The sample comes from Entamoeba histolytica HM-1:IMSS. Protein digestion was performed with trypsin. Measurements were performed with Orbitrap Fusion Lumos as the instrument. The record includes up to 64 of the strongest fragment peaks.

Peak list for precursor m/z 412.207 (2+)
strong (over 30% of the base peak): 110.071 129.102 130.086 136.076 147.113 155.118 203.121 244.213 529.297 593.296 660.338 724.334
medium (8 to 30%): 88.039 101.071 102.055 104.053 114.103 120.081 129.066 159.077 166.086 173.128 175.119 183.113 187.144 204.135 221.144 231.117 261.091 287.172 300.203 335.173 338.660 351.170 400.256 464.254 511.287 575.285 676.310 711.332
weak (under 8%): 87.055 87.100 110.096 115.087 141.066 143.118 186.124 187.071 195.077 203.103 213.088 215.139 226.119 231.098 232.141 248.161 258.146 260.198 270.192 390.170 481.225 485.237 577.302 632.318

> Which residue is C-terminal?
The residue is lysine (K).

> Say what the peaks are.
| m/z | ion |
|---|---|
| 147.113 | y1 +K |
| 204.135 | y2 +G |
| 351.170 | y3 +M(ox) |
| 464.254 | y4 +I |
| 593.296 | y5 +E |
| 724.334 | y6 +M |
| 231.117 | b2 +VM |
| 129.102 | y1-H2O |
| 130.086 | y1-NH3 |
| 186.124 | y2-H2O |
| 287.172 | y3-CH4SO |
| 400.256 | y4-CH4SO |
| 529.297 | y5-CH4SO |
| 575.285 | y5-H2O |
| 660.338 | y6-CH4SO |
| 203.121 | a2 |
| 390.170 | EIM(ox) internal |
| 102.055 | imm. E |
| 104.053 | imm. M |

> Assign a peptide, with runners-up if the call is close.
  VMEIM(ox)GK, probability 0.99

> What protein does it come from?
VWFA domain-containing protein (EHI_096790, C4LWI9), residues 77 to 83.

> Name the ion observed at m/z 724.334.
The ion y6 accounts for m/z 724.334: the last 6 residues (MEIMGK), charge 1+.

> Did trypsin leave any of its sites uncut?
Count: 0.